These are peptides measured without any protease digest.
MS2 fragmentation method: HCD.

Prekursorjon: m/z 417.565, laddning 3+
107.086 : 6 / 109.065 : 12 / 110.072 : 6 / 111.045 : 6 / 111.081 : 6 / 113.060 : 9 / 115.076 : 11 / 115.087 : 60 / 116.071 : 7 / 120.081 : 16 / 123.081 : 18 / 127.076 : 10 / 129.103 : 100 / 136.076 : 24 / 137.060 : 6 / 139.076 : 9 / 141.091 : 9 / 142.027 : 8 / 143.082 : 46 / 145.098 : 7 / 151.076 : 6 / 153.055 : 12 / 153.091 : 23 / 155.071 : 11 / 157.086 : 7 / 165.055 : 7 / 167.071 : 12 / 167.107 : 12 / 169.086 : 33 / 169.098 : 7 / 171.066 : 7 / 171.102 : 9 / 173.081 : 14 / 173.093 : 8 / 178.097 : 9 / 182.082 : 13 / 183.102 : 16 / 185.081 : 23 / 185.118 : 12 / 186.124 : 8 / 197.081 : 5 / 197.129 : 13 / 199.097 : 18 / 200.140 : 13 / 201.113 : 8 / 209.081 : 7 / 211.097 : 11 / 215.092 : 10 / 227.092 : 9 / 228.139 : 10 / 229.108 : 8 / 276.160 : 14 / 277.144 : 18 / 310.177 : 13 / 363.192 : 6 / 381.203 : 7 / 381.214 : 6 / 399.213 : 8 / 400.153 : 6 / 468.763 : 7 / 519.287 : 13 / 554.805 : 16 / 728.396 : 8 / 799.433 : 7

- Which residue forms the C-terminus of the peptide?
  The residue is tyrosine (Y).

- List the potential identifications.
  #1 AAATGKQELAKY: 99%

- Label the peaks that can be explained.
  115.087 (a2) | 136.076 (Y immonium) | 143.082 (b2) | 182.082 (y1) | 186.124 (a3) | 310.177 (y2) | 381.214 (y3) | 468.763 (y8++) | 519.287 (y9++) | 554.805 (y10++)

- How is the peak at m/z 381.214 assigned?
  m/z 381.214: y3, the last 3 residues (AKY), charge 1+.

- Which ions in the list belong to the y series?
  y1, y2, y3, y8, y9 and y10.